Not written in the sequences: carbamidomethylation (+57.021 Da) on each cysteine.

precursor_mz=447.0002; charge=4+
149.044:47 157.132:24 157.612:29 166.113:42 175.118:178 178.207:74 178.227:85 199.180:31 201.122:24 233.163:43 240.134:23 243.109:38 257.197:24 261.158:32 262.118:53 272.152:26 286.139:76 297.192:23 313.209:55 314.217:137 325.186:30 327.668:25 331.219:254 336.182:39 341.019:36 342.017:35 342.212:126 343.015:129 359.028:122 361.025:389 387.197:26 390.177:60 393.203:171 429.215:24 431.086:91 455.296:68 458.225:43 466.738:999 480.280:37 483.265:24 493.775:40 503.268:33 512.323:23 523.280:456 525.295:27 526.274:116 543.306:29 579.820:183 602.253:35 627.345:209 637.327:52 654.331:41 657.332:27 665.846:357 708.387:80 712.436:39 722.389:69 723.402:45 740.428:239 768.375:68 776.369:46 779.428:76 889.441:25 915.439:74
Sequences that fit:
  K(gg)VLGDLIFNQPDRR (almost certain, 99%)
Mods: a diglycine remnant of ubiquitin on K1 | Molecular formula: C78H129N25O23 | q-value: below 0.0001 | Protein match: Dephospho-CoA kinase domain-containing protein (DCAKD, Q8WVC6) | Precursor neutral mass: 1783.972 Da
Peak annotations: 166.113 is y2(2+), 175.118 is y1, 233.163 is int. IF-CO, 243.109 is int. NQ, 261.158 is int. IF, 262.118 is int. FN, 272.152 is y4(2+), 286.139 is int. LGD, 313.209 is y2-H2O, 314.217 is a2, 325.186 is b2-NH3, 327.668 is y5-NH3(2+), 331.219 is y2, 336.182 is y5(2+), 342.212 is b2, 390.177 is int. FNQ, 393.203 is y6(2+), 429.215 is y3-NH3, 455.296 is b3, 458.225 is y7-NH3(2+), 466.738 is y7(2+), 512.323 is b4, 523.280 is y8(2+), 526.274 is y4-NH3, 579.820 is y9(2+), 627.345 is b5, 637.327 is y10(2+), 654.331 is y5-NH3, 657.332 is y11-NH3(2+), 665.846 is y11(2+), 712.436 is a6, 722.389 is y12(2+), 723.402 is b6-NH3, 740.428 is b6, 768.375 is y6-NH3, 915.439 is y7-NH3

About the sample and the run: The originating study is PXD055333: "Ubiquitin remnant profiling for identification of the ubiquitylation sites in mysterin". Derived from Homo sapiens. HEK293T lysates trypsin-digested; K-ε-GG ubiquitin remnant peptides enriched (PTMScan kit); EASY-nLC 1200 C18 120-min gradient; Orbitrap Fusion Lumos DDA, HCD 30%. Recorded for this sample: strain: HEK293T; material: cells; genotype: mysterin wild type overexpression; extract: K-ε-GG ubiquitin remnant peptide enrichment. Protein cleavage by trypsin. Instrument: Orbitrap Fusion Lumos; fragmentation: HCD.